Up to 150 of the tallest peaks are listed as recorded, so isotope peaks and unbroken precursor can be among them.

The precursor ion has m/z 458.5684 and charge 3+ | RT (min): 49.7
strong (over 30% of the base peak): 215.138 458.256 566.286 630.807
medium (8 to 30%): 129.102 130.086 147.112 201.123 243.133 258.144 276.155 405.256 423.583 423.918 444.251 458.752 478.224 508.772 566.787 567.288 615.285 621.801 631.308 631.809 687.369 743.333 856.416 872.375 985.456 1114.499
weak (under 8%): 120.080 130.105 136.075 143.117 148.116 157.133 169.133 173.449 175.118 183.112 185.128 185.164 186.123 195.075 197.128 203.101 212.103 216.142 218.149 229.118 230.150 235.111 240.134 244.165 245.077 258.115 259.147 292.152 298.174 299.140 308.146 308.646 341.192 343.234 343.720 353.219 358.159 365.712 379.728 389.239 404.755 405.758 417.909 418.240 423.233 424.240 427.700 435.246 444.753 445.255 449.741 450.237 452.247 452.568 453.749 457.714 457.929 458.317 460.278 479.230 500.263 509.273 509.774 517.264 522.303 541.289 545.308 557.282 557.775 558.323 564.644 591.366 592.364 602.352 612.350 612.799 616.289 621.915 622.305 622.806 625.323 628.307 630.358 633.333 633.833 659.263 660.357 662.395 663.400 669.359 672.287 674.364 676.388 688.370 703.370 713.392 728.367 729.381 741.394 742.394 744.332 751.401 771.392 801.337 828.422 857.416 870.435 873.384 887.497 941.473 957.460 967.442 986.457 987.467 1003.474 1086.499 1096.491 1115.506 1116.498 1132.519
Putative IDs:
  LEDEERAAALEK | high, 99%
PTMs: none; Monoisotopic mass: 1372.6834 Da; Mass error: -0.0 ppm; Intensity explained: 57%
Peaks accounted for: 129.102 y(1)-H2O, 130.086 y(1)-NH3, 130.105 y(1)-H2O 13C, 147.112 y(1), 148.116 y(1) 13C, 157.133 internal AL-CO, 185.128 internal AL, 215.138 a(2), 216.142 a(2) 13C, 243.133 b(2), 245.077 internal ED, 258.144 y(2)-H2O, 259.147 y(2)-H2O 13C, 276.155 y(2), 358.159 b(3), 379.728 y(7)^2, 389.239 y(3), 435.246 y(8)-H2O^2, 444.251 y(8)^2, 444.753 y(8)^2 13C, 445.255 y(8)^2 13C2, 452.568 parent-H2O^3, 460.278 y(4), 500.263 y(9)-NH3^2, 508.772 y(9)^2, 509.273 y(9)^2 13C, 509.774 y(9)^2 13C2, 557.282 y(10)-H2O^2, 557.775 y(10)-NH3^2, 566.286 y(10)^2, 566.787 y(10)^2 13C, 567.288 y(10)^2 13C2, 602.352 y(6), 621.801 y(11)-H2O^2, 622.305 y(11)-H2O^2 13C, 622.806 y(11)-H2O^2 13C2, 630.807 y(11)^2, 631.308 y(11)^2 13C, 631.809 y(11)^2 13C2, 887.497 y(8), 957.460 a(9), 967.442 b(9)-H2O, 985.456 b(9), 986.457 b(9) 13C, 987.467 b(9) 13C2

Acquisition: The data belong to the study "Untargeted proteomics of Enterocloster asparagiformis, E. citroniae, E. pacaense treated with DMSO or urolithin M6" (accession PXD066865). Proteolytic enzyme: trypsin. Spectra from Orbitrap Fusion.